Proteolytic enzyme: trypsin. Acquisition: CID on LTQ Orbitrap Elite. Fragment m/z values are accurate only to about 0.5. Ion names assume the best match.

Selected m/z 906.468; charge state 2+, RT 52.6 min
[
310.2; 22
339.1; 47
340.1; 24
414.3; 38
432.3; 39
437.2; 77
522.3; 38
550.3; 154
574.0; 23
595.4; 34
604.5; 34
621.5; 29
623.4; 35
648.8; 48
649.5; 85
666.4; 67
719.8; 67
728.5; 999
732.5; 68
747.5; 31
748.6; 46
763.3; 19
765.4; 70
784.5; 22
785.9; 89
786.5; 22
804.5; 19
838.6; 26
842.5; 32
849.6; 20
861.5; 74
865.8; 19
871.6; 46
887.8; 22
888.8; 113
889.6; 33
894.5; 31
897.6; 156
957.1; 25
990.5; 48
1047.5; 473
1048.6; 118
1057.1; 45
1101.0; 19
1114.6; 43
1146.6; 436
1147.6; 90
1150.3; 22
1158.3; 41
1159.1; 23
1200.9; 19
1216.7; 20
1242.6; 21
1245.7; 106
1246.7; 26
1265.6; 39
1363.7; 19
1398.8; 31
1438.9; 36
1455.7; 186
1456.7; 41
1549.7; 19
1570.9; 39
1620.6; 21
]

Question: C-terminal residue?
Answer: R (arginine).

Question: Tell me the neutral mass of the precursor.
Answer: The value is 1810.921 Da, the product of (m/z − 1.00728) and 2.

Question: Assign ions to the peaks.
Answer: 432.3 [y(4)], 595.4 [y(5)], 732.5 [y(6)], 861.5 [y(7)], 990.5 [y(8)], 1047.5 [y(9)], 1146.6 [y(10)], 574.0 [y(10)²⁺], 1245.7 [y(11)], 623.4 [y(11)²⁺], 1455.7 [y(13)], 728.5 [y(13)²⁺], 1570.9 [y(14)], 785.9 [y(14)²⁺], 842.5 [y(15)²⁺], 666.4 [b(6)], 765.4 [b(7)], 414.3 [y(4)-H2O], 1438.9 [y(13)-NH3], 339.1 [b(3)-H2O], 437.2 [b(4)-NH3], 550.3 [b(5)-NH3], 649.5 [b(6)-NH3], 747.5 [b(7)-H2O], 748.6 [b(7)-NH3], 804.5 [b(8)-H2O], 1363.7 [b(12)-NH3], 1549.7 [b(14)-NH3], 897.6 [p-H2O²⁺], 1048.6 [y(9) 13C], 1147.6 [y(10) 13C], 1246.7 [y(11) 13C], 1456.7 [y(13) 13C]

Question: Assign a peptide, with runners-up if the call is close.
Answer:
- QLDPLVVGEEHYSVAR - almost certain, 99%

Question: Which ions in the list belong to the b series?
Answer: b6 and b7.

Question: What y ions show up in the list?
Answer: y4, y5, y6, y7, y8, y9, y10, y11, y13, y14 and y15.